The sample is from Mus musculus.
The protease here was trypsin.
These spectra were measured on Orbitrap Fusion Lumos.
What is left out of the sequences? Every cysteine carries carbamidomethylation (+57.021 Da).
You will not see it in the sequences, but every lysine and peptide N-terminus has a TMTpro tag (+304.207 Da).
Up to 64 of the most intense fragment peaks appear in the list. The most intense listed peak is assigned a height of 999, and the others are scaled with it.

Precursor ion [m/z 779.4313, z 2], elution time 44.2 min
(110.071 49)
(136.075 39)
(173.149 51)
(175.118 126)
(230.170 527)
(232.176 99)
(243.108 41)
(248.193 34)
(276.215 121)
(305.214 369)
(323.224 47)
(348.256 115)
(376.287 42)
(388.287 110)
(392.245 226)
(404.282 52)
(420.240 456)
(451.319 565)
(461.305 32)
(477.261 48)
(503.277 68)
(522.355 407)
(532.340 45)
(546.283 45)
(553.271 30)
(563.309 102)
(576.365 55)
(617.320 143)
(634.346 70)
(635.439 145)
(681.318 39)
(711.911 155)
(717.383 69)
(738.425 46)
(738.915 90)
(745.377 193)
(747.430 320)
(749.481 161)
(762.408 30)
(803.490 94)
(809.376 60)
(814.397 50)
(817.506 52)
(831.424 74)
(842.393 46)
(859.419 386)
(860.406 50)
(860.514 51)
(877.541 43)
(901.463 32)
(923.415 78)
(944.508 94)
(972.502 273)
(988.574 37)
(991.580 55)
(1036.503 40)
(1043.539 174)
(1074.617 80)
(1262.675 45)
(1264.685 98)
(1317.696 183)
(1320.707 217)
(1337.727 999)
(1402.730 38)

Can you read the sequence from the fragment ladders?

The precursor appears at m/z 779.4313 with charge 2+; its neutral mass is 1556.848 Da.

The y series is read from the C-terminus and starts from water plus a proton (19.018):
y1 451.319: +432.301 = K(+304.21)
y2 522.355: +71.036 = A
y3 635.439: +113.084 = L/I
y4 749.481: +114.042 = N
y5 877.541: +128.060 = Q
y6 991.580: +114.039 = N
The gap from the last y ion to the whole peptide (MH+) is 566.28, which corresponds to possibly D + M(+15.99), or M + M, after taking off the terminal +304.21

b-ion series, N-terminus onward, starting at 1.007 (a proton):
b1 420.240: +419.233 = D with the terminal +304.21
b3 681.318: +261.078 = possibly C(+57.02) + T, or M(+15.99) + N
b4 809.376: +128.058 = Q
b5 923.415: +114.039 = N
b6 1036.503: +113.088 = L/I
From the end of the b ladder to the whole peptide (MH+, less water): 503.34 = possibly A + K(+304.21)

b 420.240 plus y 991.580 differs from the neutral mass plus two protons by 147.04 = M(+15.99)

Match = DM(+15.99)NQNLAK, mass (calc.) = 1556.848 Da. The mass differences alone cannot distinguish L from I.

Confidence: 99%
Explained peaks:
| m/z | ion |
|---|---|
| 451.32 | y1 |
| 420.24 | b1 |
| 522.36 | y2 |
| 859.42 | b5-CH4SO |
| 305.21 | intact tag |
| 747.43 | p-CH4SO 2+ |
| 972.50 | b6-CH4SO |
| 392.25 | a1 |
| 745.38 | b4-CH4SO |
| 1043.54 | b7-CH4SO |
| 749.48 | y4 |
| 635.44 | y3 |
| 617.32 | b3-CH4SO |
| 1074.62 | y7-CH4SO |
| 923.42 | b5 |
| 503.28 | b2-CH4SO |
| 809.38 | b4 |
| 991.58 | y6 |
| 860.51 | y5-NH3 |
| 877.54 | y5 |
| 1036.50 | b6 |
| 681.32 | b3 |